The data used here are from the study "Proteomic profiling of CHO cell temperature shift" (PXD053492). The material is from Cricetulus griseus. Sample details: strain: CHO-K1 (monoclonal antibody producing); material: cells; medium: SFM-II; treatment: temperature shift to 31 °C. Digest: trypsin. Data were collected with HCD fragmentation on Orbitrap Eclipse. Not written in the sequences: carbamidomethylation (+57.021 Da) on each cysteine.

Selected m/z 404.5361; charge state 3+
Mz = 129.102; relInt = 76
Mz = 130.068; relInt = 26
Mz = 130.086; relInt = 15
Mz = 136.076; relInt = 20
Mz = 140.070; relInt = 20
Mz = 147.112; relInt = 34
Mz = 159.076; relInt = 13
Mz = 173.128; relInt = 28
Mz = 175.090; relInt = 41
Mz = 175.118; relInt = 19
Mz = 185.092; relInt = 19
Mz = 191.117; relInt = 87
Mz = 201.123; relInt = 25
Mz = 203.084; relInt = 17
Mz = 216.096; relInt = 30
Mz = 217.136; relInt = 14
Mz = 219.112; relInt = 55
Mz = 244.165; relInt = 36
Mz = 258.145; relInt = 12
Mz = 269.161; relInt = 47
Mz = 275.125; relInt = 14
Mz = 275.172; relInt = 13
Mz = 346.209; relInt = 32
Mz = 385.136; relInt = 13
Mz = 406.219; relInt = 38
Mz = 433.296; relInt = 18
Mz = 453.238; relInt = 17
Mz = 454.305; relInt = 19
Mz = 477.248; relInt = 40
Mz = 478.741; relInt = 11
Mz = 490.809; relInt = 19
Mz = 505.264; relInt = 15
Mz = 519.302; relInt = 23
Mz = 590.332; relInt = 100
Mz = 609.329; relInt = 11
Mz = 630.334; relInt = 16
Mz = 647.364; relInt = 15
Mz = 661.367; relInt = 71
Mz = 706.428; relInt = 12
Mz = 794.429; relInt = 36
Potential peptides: {"MASQFQIHHL": "very strong, 99%"}
Modified residues: none
Molecular formula: C54H82N16O14S
Mass error: -4.3 ppm
Explained intensity: 23%
Bond coverage: 6 of 9
Protein match: Nucleoporin Nup37 (Nup37, G3H675)
Precursor neutral mass: 1210.586 Da
Annotated peaks:
269.161	y2+
406.219	y3+
519.302	y4+
647.364	y5+
794.429	y6+
505.264	y8++
203.084	b2+
630.334	y5-NH3+
453.238	y7-NH3++
175.090	a2+